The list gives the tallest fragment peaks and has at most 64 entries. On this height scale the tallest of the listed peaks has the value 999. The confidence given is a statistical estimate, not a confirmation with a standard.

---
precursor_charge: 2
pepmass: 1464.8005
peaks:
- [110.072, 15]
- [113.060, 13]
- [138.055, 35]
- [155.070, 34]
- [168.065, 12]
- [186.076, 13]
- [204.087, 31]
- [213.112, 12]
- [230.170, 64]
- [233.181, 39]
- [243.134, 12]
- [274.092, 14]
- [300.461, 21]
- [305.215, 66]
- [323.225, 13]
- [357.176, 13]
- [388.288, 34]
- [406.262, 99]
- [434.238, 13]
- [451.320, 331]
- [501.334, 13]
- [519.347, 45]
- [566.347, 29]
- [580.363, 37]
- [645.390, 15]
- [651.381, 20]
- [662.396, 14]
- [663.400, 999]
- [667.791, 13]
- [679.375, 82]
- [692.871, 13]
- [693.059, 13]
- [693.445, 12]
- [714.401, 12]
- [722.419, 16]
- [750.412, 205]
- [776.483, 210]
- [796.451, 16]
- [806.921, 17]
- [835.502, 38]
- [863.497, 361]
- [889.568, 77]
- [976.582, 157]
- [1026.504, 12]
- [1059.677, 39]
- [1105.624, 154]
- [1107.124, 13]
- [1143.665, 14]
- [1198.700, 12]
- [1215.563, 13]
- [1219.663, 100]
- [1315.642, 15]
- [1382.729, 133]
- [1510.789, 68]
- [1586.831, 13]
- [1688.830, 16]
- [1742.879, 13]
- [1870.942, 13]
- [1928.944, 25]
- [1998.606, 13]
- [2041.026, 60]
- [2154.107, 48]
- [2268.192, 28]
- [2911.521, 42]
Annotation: 243.134 (internal LE) | 305.215 (cleaved tag) | 357.176 (internal LEN) | 406.262 (b1) | 451.320 (y1) | 501.334 (b2-H2O) | 519.347 (b2) | 566.347 (y2) | 645.390 (y3-H2O) | 651.381 (a3) | 663.400 (y3) | 679.375 (b3) | 722.419 (a4) | 750.412 (b4) | 776.483 (y4) | 835.502 (a5) | 863.497 (b5) | 889.568 (y5) | 976.582 (b6) | 1059.677 (y7) | 1105.624 (b7) | 1219.663 (b8) | 1382.729 (b9) | 1510.789 (b10)
Suggested sequence: [+304.2071]-TIC[+57.0215]AILENYQTEEGIIIPDK[+304.2071]
Conf.: very strong
Alternative assignments: none in contention
Modified residues: a TMTpro tag on the N-terminus, carbamidomethylation on C3 and a TMTpro tag on K20
Calculated mass: 2927.5811 Da
Mass error: +1.8 ppm
Share of listed intensity explained: 79%
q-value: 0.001
From protein: Serine--tRNA ligase, cytoplasmic (SARS, A0A9F2WBQ4)
Protein positions: 436-455
Protein's organism: Python bivittatus

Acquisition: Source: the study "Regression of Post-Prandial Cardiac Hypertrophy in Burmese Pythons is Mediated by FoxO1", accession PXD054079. Sample: Python bivittatus. Recorded for this sample: material: heart ventricle tissue; mixed: pooled feeding timepoints (TMT multiplex). For digestion, trypsin was used. MS used: Q Exactive HF-X. Processing: isotope clusters collapsed and converted to charge 1; other peaks left as measured.